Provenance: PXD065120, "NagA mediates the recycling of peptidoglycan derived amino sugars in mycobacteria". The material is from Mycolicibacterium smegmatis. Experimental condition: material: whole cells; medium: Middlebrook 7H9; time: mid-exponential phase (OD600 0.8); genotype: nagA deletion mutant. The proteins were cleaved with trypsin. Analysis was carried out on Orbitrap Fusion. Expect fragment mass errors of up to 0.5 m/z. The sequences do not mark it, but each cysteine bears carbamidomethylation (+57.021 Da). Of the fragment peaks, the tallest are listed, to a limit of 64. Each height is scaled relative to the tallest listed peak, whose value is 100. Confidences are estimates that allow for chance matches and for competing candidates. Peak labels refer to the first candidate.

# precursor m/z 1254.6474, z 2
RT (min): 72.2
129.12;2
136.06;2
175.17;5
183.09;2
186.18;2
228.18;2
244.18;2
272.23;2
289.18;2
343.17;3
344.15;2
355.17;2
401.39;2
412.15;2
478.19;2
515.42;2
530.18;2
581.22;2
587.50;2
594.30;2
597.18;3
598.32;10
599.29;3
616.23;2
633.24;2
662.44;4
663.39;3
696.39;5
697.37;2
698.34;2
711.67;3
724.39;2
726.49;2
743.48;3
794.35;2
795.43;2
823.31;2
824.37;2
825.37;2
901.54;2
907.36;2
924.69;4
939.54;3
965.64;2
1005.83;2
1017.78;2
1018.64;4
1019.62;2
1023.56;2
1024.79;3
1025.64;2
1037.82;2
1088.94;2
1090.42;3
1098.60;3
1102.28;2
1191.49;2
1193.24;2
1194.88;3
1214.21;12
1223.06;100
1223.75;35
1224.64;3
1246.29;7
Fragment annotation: 175.17: y1 | 662.44: y6 | 743.48: y13^2 | 597.18: b6 | 696.39: b7 | 1023.56: b10 | 272.23: y3-NH3 | 697.37: b7 13C
Likeliest peptide: ASHTAEVVLDNVRLPEDM[+15.9949]ILGGR [90%]
Modified residues: oxidation on M18; Precursor mass error: +0.0 ppm; Matched intensity: 9%; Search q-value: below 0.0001; From protein: Acyl-CoA dehydrogenase (MSMEG_0531, A0QPV4); Measured neutral mass: 2507.280 Da; Residues whose order the peaks leave open: A1-E6, V8-D10, N11-D17, M18-G22